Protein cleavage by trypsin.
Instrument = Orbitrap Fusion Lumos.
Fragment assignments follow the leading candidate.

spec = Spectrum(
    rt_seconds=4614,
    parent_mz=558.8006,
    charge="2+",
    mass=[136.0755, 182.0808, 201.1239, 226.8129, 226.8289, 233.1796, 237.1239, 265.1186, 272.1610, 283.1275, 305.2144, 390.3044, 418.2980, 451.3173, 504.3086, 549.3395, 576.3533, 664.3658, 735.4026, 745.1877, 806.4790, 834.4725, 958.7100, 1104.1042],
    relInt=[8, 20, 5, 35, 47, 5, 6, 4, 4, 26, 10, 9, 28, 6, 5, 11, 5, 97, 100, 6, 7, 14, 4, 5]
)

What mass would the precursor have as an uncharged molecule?
The neutral mass is 1115.587 Da, from (m/z − 1.00728) × 2.

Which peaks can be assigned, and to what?
Imm-Y = 136.0755; y_1 = 182.0808; int(VT) = 201.1239; y_2-H2O = 265.1186; int(AVT) = 272.1610; y_2 = 283.1275; intact tag = 305.2144; a_1 = 390.3044; b_1 = 418.2980; b_2 = 549.3395; b_3 = 664.3658; b_4 = 735.4026; a_5 = 806.4790; b_5 = 834.4725

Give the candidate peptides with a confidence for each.
[+304.2071]-LMDAVTY
Reliability: very high, 99%

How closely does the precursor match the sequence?
From the calculated m/z, 558.8001, an error of +0.8 ppm follows.

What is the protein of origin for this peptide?
Elongation factor G 2 (fusA2, Q6MP77), residues 273 to 279.

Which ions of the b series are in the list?
b1, b2, b3, b4 and b5.

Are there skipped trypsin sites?
None.